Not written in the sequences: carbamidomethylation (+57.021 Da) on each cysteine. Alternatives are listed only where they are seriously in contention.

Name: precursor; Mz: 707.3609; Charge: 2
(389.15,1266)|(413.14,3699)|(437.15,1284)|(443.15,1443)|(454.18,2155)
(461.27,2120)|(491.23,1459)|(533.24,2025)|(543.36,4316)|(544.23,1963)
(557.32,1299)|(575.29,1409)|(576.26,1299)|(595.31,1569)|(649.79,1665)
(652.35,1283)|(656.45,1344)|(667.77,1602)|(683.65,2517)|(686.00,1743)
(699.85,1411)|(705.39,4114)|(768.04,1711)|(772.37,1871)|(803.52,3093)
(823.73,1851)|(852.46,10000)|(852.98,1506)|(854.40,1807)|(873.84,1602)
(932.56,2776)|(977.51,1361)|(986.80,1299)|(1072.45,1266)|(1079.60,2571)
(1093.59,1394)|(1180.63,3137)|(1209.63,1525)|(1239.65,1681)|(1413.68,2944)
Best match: SSFCEFIGVLVR
Confidence: very likely, 90%
Could also be: none
Modified residues: only the fixed ones; Monoisotopic mass: 1412.7122 Da; Error: -3.5 ppm; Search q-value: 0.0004; Protein's organism: Mus musculus; Order taken from the database: F3-C4, G8-R12
What each peak is: 543.36 (y5), 656.45 (y6), 803.52 (y7), 932.56 (y8), 1239.65 (y10)

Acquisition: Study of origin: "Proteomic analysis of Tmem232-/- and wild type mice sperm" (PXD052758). In terms of species, the sample is from Mus musculus. The sample: material: sperm from caudal epididymis; time: 8 weeks old; multiplexed genotypes: Tmem232 knockout and wild type. The digestion used trypsin. Data acquired on timsTOF Pro. Note that fragments of known charge are reported as if singly charged.